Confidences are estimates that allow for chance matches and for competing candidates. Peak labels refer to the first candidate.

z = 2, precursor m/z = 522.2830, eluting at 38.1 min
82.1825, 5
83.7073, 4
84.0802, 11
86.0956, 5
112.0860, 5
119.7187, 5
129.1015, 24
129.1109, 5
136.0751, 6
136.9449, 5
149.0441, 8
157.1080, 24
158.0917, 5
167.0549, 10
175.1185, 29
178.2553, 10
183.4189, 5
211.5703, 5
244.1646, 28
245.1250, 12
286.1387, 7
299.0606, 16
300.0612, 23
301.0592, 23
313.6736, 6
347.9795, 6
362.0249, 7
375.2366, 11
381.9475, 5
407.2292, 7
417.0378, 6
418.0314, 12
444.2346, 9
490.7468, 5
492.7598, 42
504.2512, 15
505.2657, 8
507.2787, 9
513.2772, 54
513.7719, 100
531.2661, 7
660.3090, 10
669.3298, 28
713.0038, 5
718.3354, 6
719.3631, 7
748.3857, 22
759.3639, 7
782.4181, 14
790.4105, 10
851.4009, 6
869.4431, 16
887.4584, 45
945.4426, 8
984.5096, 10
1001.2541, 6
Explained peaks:
86.0956: immonium L/I
112.0860: immonium R-NH3
157.1080: y1-H2O
158.0917: y1-NH3
175.1185: y1
245.1250: y2-NH3
375.2366: y3
444.2346: y9(2+)
513.2772: precursor-H2O(2+)
513.7719: precursor-NH3(2+)
669.3298: b7
719.3631: y7
782.4181: b8
790.4105: y8
869.4431: b9
887.4584: y9
Call: RPASGAEISR
How sure: 0.99
Modified residues: none; Molecular formula: C42H74N16O15; Intensity explained: 47%; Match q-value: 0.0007; Neutral mass: 1042.551 Da; Residues whose order the peaks leave open: S4-E7

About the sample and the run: Sample conditions: organism: Saccharomyces cerevisiae. Digestion protease: trypsin. Precursor fragmentation: HCD.